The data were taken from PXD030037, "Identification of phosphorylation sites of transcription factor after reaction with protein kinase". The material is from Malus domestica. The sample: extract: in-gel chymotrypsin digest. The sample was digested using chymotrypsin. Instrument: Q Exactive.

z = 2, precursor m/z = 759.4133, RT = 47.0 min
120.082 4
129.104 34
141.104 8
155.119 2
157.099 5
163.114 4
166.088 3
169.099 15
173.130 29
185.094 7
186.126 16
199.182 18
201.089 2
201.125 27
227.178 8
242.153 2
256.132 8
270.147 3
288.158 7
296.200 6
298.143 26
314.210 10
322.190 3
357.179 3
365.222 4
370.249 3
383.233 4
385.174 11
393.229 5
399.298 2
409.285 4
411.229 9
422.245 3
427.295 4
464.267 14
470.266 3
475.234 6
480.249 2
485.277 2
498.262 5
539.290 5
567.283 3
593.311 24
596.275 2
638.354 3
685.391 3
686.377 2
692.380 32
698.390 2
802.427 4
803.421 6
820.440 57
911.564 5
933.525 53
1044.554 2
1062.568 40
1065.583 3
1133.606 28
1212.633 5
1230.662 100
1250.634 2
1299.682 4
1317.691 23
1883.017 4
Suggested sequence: SLSPAEIQVEAARF
Match probability: 99%
Elemental formula: C67H108N18O22 | Intensity explained: 78% | Bonds covered: 12 of 13 | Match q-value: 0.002 | Termini: one end was not made by the enzyme | Stretches of unproven order: S1-L2
Annotation:
- imm F, 120.082
- internal PA-CO, 141.104
- internal SP-CO, 157.099
- y(1), 166.088
- internal PA, 169.099
- a(2), 173.130
- internal SP, 185.094
- internal AE, 201.089
- b(2), 201.125
- internal IQ, 242.153
- internal SPA, 256.132
- b(3)-H2O, 270.147
- b(3), 288.158
- internal PAE, 298.143
- y(2), 322.190
- internal QVE, 357.179
- internal SPAE, 385.174
- y(3), 393.229
- internal PAEI, 411.229
- y(4), 464.267
- internal EIQV, 470.266
- internal PAEIQ, 539.290
- b(6)-H2O, 567.283
- y(5), 593.311
- internal PAEIQV, 638.354
- y(6), 692.380
- y(7)-H2O, 802.427
- y(7)-NH3, 803.421
- y(7), 820.440
- y(8), 933.525
- y(9)-H2O, 1044.554
- y(9), 1062.568
- y(10), 1133.606
- y(11), 1230.662
- y(12)-H2O, 1299.682
- y(12), 1317.691